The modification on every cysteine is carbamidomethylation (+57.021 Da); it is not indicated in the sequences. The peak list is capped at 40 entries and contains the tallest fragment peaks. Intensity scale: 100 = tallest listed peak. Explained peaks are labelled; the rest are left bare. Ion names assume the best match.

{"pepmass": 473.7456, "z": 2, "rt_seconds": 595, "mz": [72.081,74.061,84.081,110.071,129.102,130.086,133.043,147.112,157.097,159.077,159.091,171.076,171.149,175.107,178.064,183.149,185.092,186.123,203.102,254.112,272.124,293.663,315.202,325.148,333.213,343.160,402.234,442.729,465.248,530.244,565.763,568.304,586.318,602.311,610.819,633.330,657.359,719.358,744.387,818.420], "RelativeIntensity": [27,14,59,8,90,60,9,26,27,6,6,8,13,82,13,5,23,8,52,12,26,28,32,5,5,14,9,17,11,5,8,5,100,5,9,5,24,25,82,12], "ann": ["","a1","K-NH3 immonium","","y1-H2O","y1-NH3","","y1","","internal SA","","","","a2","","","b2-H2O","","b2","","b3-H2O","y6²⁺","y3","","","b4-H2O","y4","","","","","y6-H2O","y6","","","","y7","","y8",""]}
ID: TTSAPSSPAK [0.99]
Modifications: none
Calculated mass: 945.4767 Da
Precursor error: -0.1 ppm
Intensity explained: 75%
Bonds covered: 6 of 9
Taxon: Nasonia vitripennis

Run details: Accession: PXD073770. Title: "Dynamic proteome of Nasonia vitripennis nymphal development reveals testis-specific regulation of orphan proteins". Biological source: Nasonia vitripennis. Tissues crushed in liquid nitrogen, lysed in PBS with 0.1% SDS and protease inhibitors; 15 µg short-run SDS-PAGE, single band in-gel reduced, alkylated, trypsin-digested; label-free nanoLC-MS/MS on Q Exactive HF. The peptides come from proteins digested with trypsin. Instrument used: Q Exactive HF.